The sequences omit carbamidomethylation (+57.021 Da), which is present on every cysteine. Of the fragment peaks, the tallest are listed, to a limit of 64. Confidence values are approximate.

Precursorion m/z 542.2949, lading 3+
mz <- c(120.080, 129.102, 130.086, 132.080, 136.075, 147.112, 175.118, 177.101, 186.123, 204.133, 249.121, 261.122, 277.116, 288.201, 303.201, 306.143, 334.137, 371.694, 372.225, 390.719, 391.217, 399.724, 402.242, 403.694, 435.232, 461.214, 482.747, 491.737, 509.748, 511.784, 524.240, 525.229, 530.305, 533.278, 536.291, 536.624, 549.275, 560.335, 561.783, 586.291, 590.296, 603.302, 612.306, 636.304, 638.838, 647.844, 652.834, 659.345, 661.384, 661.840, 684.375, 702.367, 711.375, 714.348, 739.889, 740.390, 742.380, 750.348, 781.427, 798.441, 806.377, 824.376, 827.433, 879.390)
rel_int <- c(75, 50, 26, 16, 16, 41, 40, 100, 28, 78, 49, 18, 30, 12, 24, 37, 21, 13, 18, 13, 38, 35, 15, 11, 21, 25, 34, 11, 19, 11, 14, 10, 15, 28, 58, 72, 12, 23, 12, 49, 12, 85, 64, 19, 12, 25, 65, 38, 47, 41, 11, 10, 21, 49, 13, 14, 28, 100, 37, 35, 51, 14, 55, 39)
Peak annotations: y1 +K = 147.112, y2 +G = 204.133, y3 +V = 303.201, y6 +GTV = 560.335, y7 +T = 661.384, y8 +H = 798.441, y8^2 = 399.724, b6 = 586.291, b7 +Q = 714.348, b8 +L = 827.433, b9^2 +H = 482.747, b11^2 +TG = 561.783, b12^2 +T = 612.306, b13^2 +V = 661.840, b14^2 +V = 711.375, b15^2 +G = 739.889, y1-18 = 129.102, y1-17 = 130.086, y2-18 = 186.123, y8-18^2 = 390.719, y10-17^2 = 511.784, b12-18^2 = 603.302, b13-18^2 = 652.834, b14-18^2 = 702.367, precursor-18^3 = 536.291, precursor-17^3 = 536.624, b15^2+i = 740.390
Suggested sequence: RLSGGDQLHTGTVVGK, 0.99
Precursor error: -3.9 ppm; Intensity explained: 50%; Peptide ends: one end was not made by the enzyme; Residues the ladder does not order: R1-D6

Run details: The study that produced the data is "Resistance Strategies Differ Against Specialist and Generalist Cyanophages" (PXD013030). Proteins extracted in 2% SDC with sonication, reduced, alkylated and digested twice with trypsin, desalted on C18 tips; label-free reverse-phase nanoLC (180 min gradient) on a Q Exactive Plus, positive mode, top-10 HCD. Conditions of this sample: organism: Synechococcus; treatment: cyanophage infection. Cleavage enzyme: trypsin. Peptides were fragmented with HCD.